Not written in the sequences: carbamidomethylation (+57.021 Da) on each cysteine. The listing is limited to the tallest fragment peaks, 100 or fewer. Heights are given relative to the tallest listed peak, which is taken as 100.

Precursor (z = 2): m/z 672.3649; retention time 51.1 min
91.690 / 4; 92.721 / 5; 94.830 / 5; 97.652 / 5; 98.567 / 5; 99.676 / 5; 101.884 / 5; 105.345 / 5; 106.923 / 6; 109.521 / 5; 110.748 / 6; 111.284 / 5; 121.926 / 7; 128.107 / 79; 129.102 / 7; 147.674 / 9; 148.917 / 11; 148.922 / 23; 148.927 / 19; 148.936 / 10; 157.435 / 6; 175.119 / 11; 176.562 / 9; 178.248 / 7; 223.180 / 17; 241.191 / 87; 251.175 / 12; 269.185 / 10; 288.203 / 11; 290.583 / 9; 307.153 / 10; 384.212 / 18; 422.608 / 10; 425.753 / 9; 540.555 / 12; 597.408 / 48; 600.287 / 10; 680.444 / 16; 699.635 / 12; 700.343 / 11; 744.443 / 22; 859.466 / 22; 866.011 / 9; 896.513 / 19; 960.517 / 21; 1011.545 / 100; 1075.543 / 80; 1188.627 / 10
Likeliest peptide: [Acetyl]-LIDTDM[Oxidation]PIVIR, probability 85%; or anything else, probability 15%
Calculated mass: 1342.7166 Da
Mass error: -1.0 ppm
Bonds covered: 8 of 10
From protein: Succinate--CoA ligase [ADP-forming] subunit beta (sucC, A0A1P8JJ18)
Peaks accounted for:
- y1, 175.12
- y2, 288.20
- y5, 597.41
- y6, 744.44
- y7, 859.47
- y8, 960.52
- y9, 1075.54
- y10, 1188.63
- b2, 269.19
- b3, 384.21
- b5, 600.29
- y6-CH4SO, 680.44
- y8-CH4SO, 896.51
- y9-CH4SO, 1011.55
- b2-H2O, 251.18
- a1, 128.11
- a2, 241.19

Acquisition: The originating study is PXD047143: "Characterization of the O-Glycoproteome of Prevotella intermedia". Organism(s): Prevotella intermedia ATCC 25611 = DSM 20706. Recorded for this sample: strain: ATCC 25611. The proteins were cleaved with trypsin. MS/MS acquired on Orbitrap Fusion Lumos.